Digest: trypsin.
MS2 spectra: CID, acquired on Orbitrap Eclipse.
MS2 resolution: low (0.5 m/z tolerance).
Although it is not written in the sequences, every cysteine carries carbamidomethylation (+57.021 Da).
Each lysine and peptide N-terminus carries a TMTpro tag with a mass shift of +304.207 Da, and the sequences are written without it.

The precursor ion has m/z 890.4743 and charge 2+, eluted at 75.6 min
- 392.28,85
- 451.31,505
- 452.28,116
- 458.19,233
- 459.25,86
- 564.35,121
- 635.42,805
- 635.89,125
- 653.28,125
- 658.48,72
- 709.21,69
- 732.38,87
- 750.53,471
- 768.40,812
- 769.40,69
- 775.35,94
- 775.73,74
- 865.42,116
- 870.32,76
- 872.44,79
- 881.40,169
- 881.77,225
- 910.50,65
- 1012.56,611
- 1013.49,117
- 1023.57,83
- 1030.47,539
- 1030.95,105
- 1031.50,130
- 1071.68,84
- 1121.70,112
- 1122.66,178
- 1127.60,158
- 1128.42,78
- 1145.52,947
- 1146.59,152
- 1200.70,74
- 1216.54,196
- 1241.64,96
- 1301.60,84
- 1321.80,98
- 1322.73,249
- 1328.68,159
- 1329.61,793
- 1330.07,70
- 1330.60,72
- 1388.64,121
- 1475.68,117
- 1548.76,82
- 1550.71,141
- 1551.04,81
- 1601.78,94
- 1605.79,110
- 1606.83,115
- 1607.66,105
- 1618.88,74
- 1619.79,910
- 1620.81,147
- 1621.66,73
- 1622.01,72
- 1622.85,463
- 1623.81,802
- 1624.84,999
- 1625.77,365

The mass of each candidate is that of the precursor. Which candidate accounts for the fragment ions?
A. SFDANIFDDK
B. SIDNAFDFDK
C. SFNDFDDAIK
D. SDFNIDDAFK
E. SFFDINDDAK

C fits best.

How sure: 99%
Marked peaks:
* 392.28 = b1
* 451.31 = y1
* 452.28 = y1 M+1
* 564.35 = y2 or y7 2+
* 635.42 = y3
* 653.28 = b3
* 732.38 = y4-H2O
* 750.53 = y4
* 768.40 = b4
* 769.40 = b4 M+1
* 865.42 = y5
* 881.77 = parent-H2O 2+
* 1012.56 = y6
* 1030.47 = b6
* 1127.60 = y7
* 1145.52 = b7
* 1146.59 = b7 M+1
* 1216.54 = b8
* 1241.64 = y8
* 1301.60 = a9
* 1329.61 = b9
* 1388.64 = y9